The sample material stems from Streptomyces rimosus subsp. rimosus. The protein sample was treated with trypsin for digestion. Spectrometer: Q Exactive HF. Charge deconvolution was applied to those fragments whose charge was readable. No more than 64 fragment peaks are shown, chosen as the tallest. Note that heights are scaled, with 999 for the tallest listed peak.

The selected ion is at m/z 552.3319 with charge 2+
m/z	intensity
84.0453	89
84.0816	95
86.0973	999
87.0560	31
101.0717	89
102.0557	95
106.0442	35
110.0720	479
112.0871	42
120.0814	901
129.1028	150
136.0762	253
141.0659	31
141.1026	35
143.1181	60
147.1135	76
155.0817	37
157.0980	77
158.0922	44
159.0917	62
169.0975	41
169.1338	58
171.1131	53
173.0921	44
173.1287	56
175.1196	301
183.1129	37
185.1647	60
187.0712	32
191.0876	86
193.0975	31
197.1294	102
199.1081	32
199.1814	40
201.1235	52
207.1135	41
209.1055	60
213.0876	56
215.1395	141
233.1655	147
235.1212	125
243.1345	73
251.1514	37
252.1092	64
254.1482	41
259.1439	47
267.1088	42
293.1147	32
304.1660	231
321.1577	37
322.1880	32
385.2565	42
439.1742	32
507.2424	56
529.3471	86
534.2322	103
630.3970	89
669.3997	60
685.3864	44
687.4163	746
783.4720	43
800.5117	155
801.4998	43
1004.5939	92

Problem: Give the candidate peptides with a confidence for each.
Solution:
* VGFIGTGLIAR | 0.85
* VGFLGTGLIAR | 0.10

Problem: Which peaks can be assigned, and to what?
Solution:
y_1	175.1196
y_5	529.3471
y_6	630.3970
y_7	687.4163
y_10	1004.5939
b_2	157.0980
b_3	304.1660
y_1-NH3	158.0922
y_7-H2O	669.3997
y_8-NH3	783.4720
a_2	129.1028
int. IG-CO	143.1181
int. IG	171.1131
immonium L/I	86.0973
immonium R-NH3	112.0871
immonium F	120.0814

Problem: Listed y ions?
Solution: y1, y5, y6, y7 and y10.